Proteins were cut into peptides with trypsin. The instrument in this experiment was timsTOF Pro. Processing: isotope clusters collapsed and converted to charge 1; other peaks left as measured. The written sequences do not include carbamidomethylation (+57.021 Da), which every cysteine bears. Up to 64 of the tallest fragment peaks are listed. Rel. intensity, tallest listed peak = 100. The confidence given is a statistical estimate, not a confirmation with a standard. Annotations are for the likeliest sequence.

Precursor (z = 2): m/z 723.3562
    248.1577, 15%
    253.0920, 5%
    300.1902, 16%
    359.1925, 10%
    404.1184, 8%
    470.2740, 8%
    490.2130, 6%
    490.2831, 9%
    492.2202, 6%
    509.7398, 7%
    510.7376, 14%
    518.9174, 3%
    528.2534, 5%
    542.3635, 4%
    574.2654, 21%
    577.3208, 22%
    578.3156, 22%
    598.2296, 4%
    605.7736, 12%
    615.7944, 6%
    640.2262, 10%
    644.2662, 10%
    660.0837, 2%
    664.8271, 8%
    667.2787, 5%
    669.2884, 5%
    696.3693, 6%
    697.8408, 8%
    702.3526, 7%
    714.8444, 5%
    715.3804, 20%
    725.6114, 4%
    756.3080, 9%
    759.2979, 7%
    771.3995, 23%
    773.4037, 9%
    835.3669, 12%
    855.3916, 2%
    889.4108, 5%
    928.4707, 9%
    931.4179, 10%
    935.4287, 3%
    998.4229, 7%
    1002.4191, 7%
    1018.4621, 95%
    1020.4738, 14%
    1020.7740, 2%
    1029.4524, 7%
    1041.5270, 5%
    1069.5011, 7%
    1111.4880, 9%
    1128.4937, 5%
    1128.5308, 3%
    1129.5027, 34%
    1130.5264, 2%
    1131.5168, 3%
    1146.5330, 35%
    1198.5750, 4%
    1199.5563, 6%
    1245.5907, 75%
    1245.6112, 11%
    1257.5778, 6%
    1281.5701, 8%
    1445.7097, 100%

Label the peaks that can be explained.
248.1577 y2 +TK, 490.2831 y4 +LE, 577.3208 y5 +S, 771.3995 y7 +GH, 931.4179 y8 +C, 1018.4621 y9 +S, 509.7398 y9^2+, 1146.5330 y10 +Q, 1245.5907 y11 +V, 300.1902 b3 +TVV, 1069.5011 b10, 1198.5750 b11 +E, 359.1925 y3-18, 696.3693 y6-18, 1128.4937 y10-18, 1129.5027 y10-17, 1281.5701 b12-18, 714.8444 prec-17^2+, 1445.7097 prec

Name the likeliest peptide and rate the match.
{"TVVQSCGHSLETK": "99%"}

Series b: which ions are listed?
b3, b10 and b11.